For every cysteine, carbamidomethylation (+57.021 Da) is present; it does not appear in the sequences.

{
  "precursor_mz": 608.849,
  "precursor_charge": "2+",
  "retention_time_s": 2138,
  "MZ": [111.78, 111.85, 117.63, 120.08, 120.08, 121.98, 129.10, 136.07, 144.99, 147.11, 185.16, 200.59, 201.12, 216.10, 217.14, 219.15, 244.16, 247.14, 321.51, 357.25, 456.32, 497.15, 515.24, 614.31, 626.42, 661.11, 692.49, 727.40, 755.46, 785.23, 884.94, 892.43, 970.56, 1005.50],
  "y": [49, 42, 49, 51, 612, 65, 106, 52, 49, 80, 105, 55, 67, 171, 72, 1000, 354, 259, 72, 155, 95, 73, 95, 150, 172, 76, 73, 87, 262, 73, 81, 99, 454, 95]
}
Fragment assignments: 147.11 (y1); 244.16 (y2); 357.25 (y3); 456.32 (y4); 626.42 (y6); 755.46 (y7); 970.56 (y9); 247.14 (b2); 129.10 (y1-H2O); 219.15 (a2); 216.10 (internal-SQ); 120.08 (F immonium)
Proposed peptides: {"FVSQEVAVLPK": 0.99}
Chemical formula: C57H93N13O16
Calculated monoisotopic mass: 1215.6863 Da
Matched intensity: 70%
Bonds covered: 7 of 10
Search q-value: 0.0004
Protein match: DNA mismatch repair protein MutL (mutL, A5FNH2)
Species: Flavobacterium johnsoniae
Precursor neutral mass: 1215.683 Da
Order not fixed by the main ion series: F1-V2, S3-Q4, V6-A7

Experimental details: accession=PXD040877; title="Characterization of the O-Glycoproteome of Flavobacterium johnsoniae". organism=Flavobacterium johnsoniae UW101. The sample: strain: UW101; extract: SDS-PAGE gel bands, trypsin digest. The digest was prepared with trypsin. The experiment used Orbitrap Fusion Lumos as its mass spectrometer.